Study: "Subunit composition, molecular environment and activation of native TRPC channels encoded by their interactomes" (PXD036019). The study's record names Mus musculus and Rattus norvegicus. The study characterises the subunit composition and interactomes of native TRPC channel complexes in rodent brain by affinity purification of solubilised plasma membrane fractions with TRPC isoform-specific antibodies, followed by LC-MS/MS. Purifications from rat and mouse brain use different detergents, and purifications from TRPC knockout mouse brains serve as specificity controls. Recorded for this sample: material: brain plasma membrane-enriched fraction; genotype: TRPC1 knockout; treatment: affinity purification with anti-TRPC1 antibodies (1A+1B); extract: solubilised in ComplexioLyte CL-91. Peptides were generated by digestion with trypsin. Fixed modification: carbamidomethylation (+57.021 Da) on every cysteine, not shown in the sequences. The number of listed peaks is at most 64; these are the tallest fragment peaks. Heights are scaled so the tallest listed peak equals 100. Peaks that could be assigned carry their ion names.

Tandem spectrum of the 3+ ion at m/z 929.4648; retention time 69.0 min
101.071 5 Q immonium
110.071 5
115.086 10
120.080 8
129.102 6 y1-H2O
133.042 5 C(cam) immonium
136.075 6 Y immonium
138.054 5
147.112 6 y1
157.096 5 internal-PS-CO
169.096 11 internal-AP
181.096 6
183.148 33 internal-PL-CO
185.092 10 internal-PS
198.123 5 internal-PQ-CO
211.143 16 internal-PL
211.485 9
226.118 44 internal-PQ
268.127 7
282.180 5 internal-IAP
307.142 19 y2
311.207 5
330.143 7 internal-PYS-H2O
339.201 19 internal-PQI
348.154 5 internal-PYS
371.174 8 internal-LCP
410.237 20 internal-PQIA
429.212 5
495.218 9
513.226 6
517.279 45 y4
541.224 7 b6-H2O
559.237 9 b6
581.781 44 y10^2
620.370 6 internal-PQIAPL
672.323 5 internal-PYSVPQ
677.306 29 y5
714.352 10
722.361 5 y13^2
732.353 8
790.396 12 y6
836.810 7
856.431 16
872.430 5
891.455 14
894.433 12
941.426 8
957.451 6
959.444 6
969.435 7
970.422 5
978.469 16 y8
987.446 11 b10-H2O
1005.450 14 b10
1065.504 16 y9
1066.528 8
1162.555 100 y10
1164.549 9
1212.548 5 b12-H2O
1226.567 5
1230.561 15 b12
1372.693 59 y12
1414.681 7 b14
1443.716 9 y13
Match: GSTPTS[Formyl]PYSVPQIAPLPSSTLCPICK, outside chance; alternatively GS[Formyl]TPTSPYSVPQIAPLPSSTLCPICK, outside chance; alternatively GST[Formyl]PTSPYSVPQIAPLPSSTLCPICK, outside chance; alternatively GSTPT[Formyl]SPYSVPQIAPLPSSTLCPICK, outside chance
The doubt is over which residue is modified.
Observed mass: 2785.373 Da